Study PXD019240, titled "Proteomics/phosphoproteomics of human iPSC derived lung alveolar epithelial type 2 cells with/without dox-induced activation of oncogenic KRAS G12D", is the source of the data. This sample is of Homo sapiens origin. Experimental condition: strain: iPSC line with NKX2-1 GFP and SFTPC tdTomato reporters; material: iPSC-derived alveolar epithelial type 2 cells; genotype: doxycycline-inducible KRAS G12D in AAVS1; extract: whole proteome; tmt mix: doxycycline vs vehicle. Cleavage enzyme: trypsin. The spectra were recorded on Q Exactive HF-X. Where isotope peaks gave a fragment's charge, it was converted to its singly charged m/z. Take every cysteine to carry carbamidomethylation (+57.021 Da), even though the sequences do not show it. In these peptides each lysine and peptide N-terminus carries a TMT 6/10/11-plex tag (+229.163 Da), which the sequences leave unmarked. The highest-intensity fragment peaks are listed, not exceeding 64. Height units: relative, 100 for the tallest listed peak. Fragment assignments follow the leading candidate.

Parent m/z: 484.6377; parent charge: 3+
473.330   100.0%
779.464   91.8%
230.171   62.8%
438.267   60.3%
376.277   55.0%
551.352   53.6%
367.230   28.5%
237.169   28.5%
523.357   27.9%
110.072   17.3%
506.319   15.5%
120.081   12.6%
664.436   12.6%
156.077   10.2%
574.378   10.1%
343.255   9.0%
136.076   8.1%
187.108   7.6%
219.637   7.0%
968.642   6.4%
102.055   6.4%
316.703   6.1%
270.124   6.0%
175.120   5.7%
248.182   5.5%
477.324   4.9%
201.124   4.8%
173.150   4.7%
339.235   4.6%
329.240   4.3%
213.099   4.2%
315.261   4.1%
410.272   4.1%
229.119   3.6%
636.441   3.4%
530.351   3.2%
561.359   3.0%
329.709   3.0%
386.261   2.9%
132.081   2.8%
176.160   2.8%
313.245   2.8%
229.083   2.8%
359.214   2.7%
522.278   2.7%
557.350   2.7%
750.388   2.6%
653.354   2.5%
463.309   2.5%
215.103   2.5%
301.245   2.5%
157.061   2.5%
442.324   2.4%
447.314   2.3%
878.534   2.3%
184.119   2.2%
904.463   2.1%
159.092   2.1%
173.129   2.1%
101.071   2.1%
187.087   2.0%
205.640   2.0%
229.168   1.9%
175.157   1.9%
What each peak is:
110.07	imm. H
173.13	int. VT-CO
184.12	b1++
187.11	int. DV-CO
201.12	int. VT
215.10	int. DV
219.64	b2++
229.12	int. LD
230.17	cleaved tag
237.17	y2++
339.24	a1+
367.23	b1+
376.28	y1+
410.27	a2+
438.27	b2+
473.33	y2+
523.36	a3+
551.35	b3+
557.35	y3-NH3+
574.38	y3+
636.44	a4+
664.44	b4+
779.46	b5+
878.53	b6+
Candidate peptides:
#1 HALLDVTPK	0.99
Chemical formula: C61[13C]8H116N14[15N]2O17
Theoretical neutral mass: 1450.8913 Da
Mass error: -0.1 ppm
Share of listed intensity explained: 77%
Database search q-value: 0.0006
Protein: Tight junction protein 2 (TJP2, Q9UDY2)
Residues: 788-796
Neutral mass: 1450.891 Da